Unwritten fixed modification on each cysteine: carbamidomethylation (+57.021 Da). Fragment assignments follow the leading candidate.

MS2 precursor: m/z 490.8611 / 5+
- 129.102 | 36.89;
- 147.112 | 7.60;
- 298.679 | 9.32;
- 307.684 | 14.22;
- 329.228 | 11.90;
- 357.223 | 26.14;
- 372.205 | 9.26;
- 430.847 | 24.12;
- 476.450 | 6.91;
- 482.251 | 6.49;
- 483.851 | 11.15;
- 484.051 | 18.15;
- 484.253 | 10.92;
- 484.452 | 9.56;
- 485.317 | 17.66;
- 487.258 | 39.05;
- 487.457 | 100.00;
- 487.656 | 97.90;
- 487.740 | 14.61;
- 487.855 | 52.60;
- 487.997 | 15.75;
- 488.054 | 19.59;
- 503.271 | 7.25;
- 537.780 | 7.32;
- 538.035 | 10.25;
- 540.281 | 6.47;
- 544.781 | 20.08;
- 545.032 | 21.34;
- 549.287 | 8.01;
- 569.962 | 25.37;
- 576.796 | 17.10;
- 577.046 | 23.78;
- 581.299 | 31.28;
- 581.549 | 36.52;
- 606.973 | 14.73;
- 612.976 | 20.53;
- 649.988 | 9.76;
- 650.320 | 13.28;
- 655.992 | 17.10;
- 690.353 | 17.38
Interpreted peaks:
m/z 129.102: y1-H2O
m/z 147.112: y1
m/z 298.679: b5-H2O++
m/z 307.684: b5++
m/z 329.228: a3
m/z 357.223: b3
m/z 372.205: b6++
m/z 485.317: b4
m/z 487.258: precursor-H2O^5
m/z 487.457: precursor-NH3^5
m/z 487.656: precursor-NH3^5 13C
m/z 487.855: precursor-NH3^5 13C2
m/z 488.054: precursor-NH3^5 13C3
m/z 503.271: y12+++
m/z 569.962: y14+++
m/z 612.976: y15+++
m/z 655.992: y16+++
m/z 690.353: y11++
Best hit: RTVKEEAEKPEREAKEQHQK
How sure: 0.90
Lower-ranked matches: none close
Elemental formula: C102H172N34O36 | Calculated monoisotopic mass: 2449.2673 Da | Mass error: +0.7 ppm | Bonds covered: 7 of 19 | Source protein: Glucosidase 2 subunit beta (PRKCSH, P14314) | Protein positions: 177-196 | Organism: Homo sapiens | Measured neutral mass: 2449.269 Da

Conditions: Source species: Homo sapiens. Dissociation method: HCD.